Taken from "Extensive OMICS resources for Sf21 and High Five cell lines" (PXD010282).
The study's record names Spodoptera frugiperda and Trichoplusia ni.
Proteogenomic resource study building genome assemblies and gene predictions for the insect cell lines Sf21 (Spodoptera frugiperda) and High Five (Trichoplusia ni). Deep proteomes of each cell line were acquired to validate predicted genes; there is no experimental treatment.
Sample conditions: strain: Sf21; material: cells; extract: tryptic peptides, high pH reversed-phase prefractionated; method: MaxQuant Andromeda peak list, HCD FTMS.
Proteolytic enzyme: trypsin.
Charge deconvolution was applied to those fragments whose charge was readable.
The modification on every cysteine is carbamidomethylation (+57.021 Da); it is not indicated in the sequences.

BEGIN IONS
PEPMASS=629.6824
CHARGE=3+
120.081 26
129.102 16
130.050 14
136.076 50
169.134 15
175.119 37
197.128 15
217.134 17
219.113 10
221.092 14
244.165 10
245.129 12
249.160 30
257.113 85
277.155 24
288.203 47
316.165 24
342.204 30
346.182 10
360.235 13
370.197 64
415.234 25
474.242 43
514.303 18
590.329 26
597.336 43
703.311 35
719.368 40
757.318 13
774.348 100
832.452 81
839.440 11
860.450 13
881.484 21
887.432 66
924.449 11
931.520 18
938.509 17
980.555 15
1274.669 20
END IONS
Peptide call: VPFAVVGANTVIETEGKR - 99%
Mods: none
Precursor error: -0.4 ppm
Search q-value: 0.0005
Fragment assignments: imm(F) 120.081, a2 169.134, y1 175.119, b2 197.128, PFA internal 316.165, VIE internal 342.204, y3 360.235, b4 415.234, b5 514.303, y5 590.329, y6 719.368, y7 832.452, y8 931.520, b10-H2O 938.509, y12 1274.669